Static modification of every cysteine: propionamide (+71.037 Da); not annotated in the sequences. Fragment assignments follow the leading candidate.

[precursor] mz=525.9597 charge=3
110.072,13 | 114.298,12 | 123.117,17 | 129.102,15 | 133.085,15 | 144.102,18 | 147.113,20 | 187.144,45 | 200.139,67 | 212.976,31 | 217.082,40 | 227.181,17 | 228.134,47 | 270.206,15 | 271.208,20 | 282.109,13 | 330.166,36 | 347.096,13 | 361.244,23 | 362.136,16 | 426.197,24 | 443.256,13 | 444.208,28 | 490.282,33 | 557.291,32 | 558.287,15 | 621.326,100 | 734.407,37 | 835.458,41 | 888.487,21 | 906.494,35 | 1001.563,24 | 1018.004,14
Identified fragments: 147.11 (y1), 361.24 (y3), 490.28 (y4), 621.33 (y5), 734.41 (y6), 835.46 (y7), 906.49 (y8), 228.13 (b2), 444.21 (b4), 557.29 (b5), 129.10 (y1-H2O), 888.49 (y8-H2O), 1001.56 (y9-H2O), 426.20 (b4-H2O), 200.14 (a2), 217.08 (internal-SE), 330.17 (internal-LSE), 362.14 (internal-MET)
Candidate: NLSEIIATIMETLK [confident]
PTMs: none
Monoisotopic mass: 1574.8589 Da
Precursor mass error: -1.1 ppm
Cleavages seen: 10 of 13
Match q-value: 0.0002
Protein: Gluconokinase (IDNK, A0A3Q1M873)
Protein positions: 220-233
Order not fixed by the main ion series: N1-L2, S3-E4, T12-L13

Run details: Source species: Bos taurus. Sample conditions: strain: German Holstein; material: kidney cortex and medulla; medium: total mixed ration, 15% crude protein. The proteins were cleaved with trypsin. Instrument used: Q Exactive HF.